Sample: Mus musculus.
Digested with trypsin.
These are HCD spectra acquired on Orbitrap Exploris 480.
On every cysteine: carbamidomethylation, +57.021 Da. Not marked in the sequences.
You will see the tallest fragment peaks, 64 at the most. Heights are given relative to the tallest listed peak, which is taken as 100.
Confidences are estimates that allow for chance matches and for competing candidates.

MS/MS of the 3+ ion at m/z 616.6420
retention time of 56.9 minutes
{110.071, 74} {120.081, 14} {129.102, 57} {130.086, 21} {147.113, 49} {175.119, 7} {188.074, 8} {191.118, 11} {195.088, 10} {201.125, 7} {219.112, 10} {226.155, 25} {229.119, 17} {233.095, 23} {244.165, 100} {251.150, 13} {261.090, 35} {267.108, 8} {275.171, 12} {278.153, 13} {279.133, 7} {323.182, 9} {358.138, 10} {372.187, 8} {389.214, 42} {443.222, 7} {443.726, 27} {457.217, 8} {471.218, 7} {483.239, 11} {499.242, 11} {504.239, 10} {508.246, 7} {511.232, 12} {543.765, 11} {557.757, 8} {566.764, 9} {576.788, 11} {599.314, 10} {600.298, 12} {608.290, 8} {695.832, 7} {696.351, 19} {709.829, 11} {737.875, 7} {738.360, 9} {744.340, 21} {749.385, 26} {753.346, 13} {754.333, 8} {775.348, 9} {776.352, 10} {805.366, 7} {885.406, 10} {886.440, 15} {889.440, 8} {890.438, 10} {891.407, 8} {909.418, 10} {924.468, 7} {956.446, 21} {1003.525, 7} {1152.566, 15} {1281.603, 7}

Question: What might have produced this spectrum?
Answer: MELHGKPMEVEHSVPK (prob. 0.99)

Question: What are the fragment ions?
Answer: 244.165 -> y2; 110.071 -> immonium H; 129.102 -> y1-H2O; 147.113 -> y1; 389.214 -> y7-H2O++; 261.090 -> b2; 226.155 -> y2-H2O; 233.095 -> a2; 744.340 -> b13-H2O++; 130.086 -> y1-NH3; 696.351 -> b6; 229.119 -> internal-EV; 753.346 -> b13++; 251.150 -> internal-LH; 511.232 -> b4; 709.829 -> b12++; 483.239 -> a4; 195.088 -> internal-HG; 323.182 -> internal-HGK; 267.108 -> internal-EH; 1281.603 -> b11; 201.125 -> internal-EV-CO; 737.875 -> y13++
Likely also present: FAEHGETLAMK/2 at m/z 617.30, with 219.112 -> b2; 278.153 -> y2; 749.385 -> y7; 885.406 -> b8; 886.440 -> y8; 956.446 -> b9